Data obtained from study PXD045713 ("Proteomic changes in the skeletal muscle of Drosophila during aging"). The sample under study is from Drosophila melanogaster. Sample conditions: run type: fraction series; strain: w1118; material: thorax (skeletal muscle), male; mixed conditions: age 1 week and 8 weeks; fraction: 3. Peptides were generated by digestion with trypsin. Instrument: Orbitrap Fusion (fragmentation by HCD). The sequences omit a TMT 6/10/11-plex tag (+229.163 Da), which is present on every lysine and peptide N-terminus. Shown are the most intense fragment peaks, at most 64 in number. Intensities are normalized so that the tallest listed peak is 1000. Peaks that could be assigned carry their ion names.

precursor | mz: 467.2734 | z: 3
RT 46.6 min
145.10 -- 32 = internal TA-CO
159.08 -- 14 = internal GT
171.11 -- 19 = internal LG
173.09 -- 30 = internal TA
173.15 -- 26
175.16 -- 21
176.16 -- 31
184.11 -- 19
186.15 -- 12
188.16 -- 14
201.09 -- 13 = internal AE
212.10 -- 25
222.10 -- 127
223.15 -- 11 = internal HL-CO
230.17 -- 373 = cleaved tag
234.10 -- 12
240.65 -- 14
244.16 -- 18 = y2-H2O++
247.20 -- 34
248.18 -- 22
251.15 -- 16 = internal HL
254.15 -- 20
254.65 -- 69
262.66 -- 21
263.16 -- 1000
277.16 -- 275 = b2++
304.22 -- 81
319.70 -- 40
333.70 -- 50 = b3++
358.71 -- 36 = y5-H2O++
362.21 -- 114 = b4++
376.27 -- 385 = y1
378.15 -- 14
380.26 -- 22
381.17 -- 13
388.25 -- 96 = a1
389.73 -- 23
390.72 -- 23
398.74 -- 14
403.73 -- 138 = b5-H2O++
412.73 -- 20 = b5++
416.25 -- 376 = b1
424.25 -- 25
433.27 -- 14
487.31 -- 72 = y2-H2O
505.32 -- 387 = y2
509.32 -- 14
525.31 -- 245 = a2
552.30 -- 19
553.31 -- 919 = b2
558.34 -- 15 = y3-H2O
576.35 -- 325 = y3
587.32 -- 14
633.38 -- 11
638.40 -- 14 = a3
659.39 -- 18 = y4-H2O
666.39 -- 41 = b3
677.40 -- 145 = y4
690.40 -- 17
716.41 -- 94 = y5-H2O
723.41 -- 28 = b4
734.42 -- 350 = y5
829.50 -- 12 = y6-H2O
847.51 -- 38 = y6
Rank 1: WHLGTAEK
Reliability: firm, 99%
Other possibilities: none close
Mods: only the fixed ones | Calculated mass: 1398.8025 Da | Protein match: Cystathionine beta-synthase (Cbs, Q9VRD9) | Residues: 24-31 | Neutral mass: 1398.798 Da